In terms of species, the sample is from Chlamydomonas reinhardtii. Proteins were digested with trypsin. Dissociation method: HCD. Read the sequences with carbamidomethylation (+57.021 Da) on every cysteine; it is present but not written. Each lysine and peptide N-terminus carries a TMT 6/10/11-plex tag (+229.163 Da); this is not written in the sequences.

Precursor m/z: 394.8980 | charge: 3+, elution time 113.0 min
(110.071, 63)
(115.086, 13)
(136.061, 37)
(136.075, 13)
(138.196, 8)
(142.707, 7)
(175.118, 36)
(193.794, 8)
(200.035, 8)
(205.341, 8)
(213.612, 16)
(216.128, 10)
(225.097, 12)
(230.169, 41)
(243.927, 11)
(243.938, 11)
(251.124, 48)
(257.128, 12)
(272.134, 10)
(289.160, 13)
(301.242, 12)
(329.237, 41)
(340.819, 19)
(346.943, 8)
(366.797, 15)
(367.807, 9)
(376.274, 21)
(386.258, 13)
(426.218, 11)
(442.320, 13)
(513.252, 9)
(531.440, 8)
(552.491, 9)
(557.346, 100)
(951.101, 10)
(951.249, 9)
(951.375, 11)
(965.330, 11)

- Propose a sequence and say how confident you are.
    VLDLSHNR, probability 99%

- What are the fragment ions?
  - imm. H, 110.07
- y1+, 175.12
- y3++, 213.61
- internal-SH, 225.10
- tag ion, 230.17
- y4++, 257.13
- y2-NH3+, 272.13
- y2+, 289.16
- a1+, 301.24
- b1+, 329.24
- y3+, 426.22
- b2+, 442.32
- y4+, 513.25
- b3+, 557.35

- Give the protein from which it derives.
  EF-hand domain-containing protein (CHLRE_14g618750v5, A0A2K3CXT1), residues 190 to 197.

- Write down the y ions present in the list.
  y1, y2, y3 and y4.

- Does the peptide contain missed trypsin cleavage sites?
  No missed cleavages.